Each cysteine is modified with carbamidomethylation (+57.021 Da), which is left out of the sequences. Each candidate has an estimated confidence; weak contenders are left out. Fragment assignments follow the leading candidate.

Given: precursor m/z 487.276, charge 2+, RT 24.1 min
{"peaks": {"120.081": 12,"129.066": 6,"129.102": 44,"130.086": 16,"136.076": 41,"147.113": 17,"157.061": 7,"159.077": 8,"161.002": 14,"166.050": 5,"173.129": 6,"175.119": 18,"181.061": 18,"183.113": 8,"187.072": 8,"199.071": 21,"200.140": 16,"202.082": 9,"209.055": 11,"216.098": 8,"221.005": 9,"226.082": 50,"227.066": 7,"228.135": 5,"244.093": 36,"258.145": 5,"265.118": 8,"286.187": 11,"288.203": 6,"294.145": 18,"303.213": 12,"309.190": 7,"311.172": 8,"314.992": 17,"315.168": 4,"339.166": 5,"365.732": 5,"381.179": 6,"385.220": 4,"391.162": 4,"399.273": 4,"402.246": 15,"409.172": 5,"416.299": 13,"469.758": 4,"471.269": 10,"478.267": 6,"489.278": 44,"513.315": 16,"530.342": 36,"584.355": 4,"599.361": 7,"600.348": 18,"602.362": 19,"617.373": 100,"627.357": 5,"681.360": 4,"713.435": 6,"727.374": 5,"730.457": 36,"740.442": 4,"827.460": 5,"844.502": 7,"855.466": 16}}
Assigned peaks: y1-H2O 129.102; y1-NH3 130.086; y1 147.113; internal NL-CO 200.140; internal SN 202.082; a2 216.098; b2-H2O 226.082; b2-NH3 227.066; internal NL 228.135; b2 244.093; y2-NH3 286.187; y2 303.213; y5++ 309.190; internal NLS 315.168; b3-H2O 339.166; y6++ 365.732; y3-NH3 399.273; y3 416.299; internal SNIR 471.269; prec-H2O++ 478.267; y4-NH3 513.315; y4 530.342; y5-H2O 599.361; y5-NH3 600.348; y5 617.373; y6-NH3 713.435; y6 730.457; y7 844.502
Match: ENLSNIRK (confident, 99%)
Mods: none; Molecular formula: C40H72N14O14; Calculated mass: 972.5352 Da; Explained intensity: 56%; Bond coverage: 7 of 7; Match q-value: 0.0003; Stretches of unproven order: none

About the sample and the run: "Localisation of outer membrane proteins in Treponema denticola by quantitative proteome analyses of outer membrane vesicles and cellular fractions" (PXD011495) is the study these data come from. Organism of origin: Treponema denticola ATCC 35405. Conditions of this sample: strain: ATCC 35405. The enzyme used for digestion was trypsin. Mass spectrometer Q Exactive, fragmentation HCD.